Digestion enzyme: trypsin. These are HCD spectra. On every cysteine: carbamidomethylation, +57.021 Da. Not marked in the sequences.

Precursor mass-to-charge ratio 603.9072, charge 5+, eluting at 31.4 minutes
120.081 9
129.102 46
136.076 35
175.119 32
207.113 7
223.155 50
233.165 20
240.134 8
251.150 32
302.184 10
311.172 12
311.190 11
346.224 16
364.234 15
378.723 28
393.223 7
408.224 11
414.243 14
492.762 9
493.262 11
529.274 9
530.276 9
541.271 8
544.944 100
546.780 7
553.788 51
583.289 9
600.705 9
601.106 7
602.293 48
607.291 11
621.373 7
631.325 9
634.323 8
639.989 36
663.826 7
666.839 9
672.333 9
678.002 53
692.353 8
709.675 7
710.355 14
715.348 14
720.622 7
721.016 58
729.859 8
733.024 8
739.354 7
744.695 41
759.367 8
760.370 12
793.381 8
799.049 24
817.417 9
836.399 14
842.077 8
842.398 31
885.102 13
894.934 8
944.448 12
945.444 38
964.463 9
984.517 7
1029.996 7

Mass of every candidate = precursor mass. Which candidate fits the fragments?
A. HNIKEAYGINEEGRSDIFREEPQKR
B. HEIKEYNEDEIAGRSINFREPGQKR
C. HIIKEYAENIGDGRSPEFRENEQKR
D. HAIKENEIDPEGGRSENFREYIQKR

Option C: HIIKEYAENIGDGRSPEFRENEQKR.

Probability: 99%
Fragment assignments: 175.119 (y1), 553.788 (y8++), 666.839 (y10++), 710.355 (y11++), 544.944 (y13+++), 583.289 (y14+++), 602.293 (y15+++), 639.989 (y16+++), 678.002 (y17+++), 721.016 (y18+++), 744.695 (y19+++), 799.049 (y20+++), 842.077 (y21+++), 251.150 (b2), 364.234 (b3), 621.373 (b5), 311.190 (b5++), 984.517 (b8), 492.762 (b8++), 692.353 (b12++), 414.243 (y3-NH3), 346.224 (b3-H2O), 302.184 (b5-H2O++), 541.271 (b9-NH3++), 223.155 (a2), 530.276 (int PEFR), 120.081 (imm. F), 136.076 (imm. Y), 493.262 (b8++ isotope)